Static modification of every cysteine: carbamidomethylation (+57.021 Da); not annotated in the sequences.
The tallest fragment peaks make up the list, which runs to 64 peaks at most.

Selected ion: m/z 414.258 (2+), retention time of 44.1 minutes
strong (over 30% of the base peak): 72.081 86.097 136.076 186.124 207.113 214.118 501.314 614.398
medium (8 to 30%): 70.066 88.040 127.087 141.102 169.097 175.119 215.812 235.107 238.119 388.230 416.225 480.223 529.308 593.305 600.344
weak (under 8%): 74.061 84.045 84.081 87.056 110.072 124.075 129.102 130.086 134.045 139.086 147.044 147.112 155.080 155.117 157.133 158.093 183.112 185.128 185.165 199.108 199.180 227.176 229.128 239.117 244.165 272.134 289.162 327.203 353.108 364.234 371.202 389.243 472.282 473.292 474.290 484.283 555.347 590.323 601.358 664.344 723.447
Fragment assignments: y1 +R (175.119), y2 +N (289.162), y3 +V (388.230), y4 +L (501.314), y5 +L (614.398), b2 +NV (214.118), b3 +L (327.203), y1-NH3 (158.093), y2-NH3 (272.134), y3-NH3 (371.202), y4-NH3 (484.283), a1 (87.056), a2 (186.124), internal-LL-CO (199.180), internal-LL (227.176), immonium V (72.081), immonium L/I (86.097)
Candidates:
  NVLLVNR	confident
Mods: none
Molecular formula: C36H66N12O10
Calculated mass: 826.5025 Da
Bonds covered: 5 of 6
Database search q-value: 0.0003
Source protein: Tyrosine-protein kinase ZAP-70 (ZAP70, P43403)
Position in protein: 466-472
Precursor neutral mass: 826.501 Da

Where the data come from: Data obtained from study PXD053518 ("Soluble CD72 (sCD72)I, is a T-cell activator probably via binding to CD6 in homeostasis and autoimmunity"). The analysed material came from Homo sapiens. Experimental condition: material: activated CD4+ T cells; clinical group: healthy; extract: anti-V5 immunoprecipitation, in-gel tryptic digest. The digesting enzyme was trypsin. The spectra come from Q Exactive HF, and fragmentation was by HCD.